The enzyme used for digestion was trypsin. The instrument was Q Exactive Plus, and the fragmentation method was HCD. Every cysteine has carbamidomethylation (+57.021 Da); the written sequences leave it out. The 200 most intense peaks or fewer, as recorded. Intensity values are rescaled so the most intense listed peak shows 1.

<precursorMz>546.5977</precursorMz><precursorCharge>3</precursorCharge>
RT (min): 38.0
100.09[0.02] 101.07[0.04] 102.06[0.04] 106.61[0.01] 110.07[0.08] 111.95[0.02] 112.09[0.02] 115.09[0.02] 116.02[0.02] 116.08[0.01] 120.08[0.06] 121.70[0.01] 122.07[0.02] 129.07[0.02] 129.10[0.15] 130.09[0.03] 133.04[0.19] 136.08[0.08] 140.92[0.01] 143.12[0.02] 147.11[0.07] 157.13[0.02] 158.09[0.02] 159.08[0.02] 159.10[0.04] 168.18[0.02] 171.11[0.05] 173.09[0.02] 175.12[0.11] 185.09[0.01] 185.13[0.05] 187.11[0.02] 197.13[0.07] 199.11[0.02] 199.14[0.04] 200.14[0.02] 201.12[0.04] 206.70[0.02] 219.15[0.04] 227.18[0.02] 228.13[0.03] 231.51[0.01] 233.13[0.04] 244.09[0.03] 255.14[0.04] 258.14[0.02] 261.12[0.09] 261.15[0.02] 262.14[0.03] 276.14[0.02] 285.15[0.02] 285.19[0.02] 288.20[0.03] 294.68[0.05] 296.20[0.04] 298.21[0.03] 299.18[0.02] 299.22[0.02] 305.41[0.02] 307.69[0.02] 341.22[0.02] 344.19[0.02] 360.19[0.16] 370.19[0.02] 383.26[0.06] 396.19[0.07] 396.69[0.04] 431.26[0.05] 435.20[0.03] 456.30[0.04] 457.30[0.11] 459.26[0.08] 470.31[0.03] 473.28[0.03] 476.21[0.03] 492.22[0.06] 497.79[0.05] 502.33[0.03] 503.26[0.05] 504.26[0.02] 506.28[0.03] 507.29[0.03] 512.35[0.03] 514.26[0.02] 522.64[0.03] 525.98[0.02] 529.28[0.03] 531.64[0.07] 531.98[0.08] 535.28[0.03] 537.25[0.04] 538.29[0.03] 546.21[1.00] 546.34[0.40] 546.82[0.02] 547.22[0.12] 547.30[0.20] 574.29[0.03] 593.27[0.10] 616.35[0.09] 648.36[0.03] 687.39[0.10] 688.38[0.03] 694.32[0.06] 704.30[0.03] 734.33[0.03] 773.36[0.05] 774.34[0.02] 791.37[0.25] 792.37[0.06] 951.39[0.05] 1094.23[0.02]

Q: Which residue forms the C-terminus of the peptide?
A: That is lysine (K).

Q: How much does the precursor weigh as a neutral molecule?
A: 1636.771 Da, which is the difference m/z − 1.00728 multiplied by 3.

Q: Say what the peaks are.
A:
immonium Q	101.07
y1-H2O	129.10
y1-NH3	130.09
immonium C(cam)	133.04
y1	147.11
y2-NH3	258.14
b2	276.14
int LNI	341.22
b6^2	344.19
y7^2	396.19
y7^2 isotope	396.69
y3	435.20
y8^2	476.21
y4	492.22
b4	503.26
b4 isotope	504.26
b9-H2O^2	514.26
y5	593.27
b5	616.35
b6	687.39
y6	694.32
y7-H2O	773.36
y7-NH3	774.34
y7	791.37
y7 isotope	792.37
y8	951.39

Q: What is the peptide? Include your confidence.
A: M(+15.99)KLNIACPTTGCQK - secure

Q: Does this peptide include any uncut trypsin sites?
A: 1, after K2.

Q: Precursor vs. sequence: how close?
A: Error -1.4 ppm vs. calculated m/z 546.5984.

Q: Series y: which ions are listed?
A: y1, y3, y4, y5, y6, y7 and y8.

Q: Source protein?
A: 40S ribosomal protein S6 (Mp_4g01750, A0AAF6B5A0), residues 1 to 14.